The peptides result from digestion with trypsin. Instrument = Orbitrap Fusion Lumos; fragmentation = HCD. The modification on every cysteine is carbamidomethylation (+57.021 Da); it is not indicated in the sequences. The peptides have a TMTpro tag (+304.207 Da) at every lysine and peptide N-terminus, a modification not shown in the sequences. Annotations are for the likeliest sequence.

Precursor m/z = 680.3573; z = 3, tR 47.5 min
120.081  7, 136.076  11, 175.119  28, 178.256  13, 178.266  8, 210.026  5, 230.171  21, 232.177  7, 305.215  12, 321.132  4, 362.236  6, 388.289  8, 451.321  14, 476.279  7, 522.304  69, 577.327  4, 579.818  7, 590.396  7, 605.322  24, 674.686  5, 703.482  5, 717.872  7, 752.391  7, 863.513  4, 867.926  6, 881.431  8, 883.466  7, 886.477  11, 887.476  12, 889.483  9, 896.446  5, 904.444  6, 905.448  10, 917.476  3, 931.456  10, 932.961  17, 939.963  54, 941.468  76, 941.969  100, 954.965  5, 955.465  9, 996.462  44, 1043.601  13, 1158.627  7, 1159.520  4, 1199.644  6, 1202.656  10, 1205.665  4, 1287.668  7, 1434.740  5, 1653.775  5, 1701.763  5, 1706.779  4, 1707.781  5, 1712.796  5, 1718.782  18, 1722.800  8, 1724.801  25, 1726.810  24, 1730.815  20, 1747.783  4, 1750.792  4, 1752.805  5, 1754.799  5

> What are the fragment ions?
120.08 = imm(F), 136.08 = imm(Y), 175.12 = y1+, 305.22 = tag ion, 362.24 = b1+, 476.28 = b2+, 522.30 = y5++, 577.33 = a3+, 579.82 = y6++, 590.40 = y2-NH3+, 605.32 = b3+, 674.69 = precursor-NH3+++, 703.48 = y3-NH3+, 717.87 = y8++, 752.39 = b4+, 863.51 = y4-NH3+, 881.43 = b5+, 996.46 = b6+, 1043.60 = y5+, 1158.63 = y6+, 1159.52 = b7+, 1287.67 = y7+, 1434.74 = y8+

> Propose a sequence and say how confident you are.
GNEFEDYCLKR 99%

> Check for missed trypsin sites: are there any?
Missed after K10; count 1.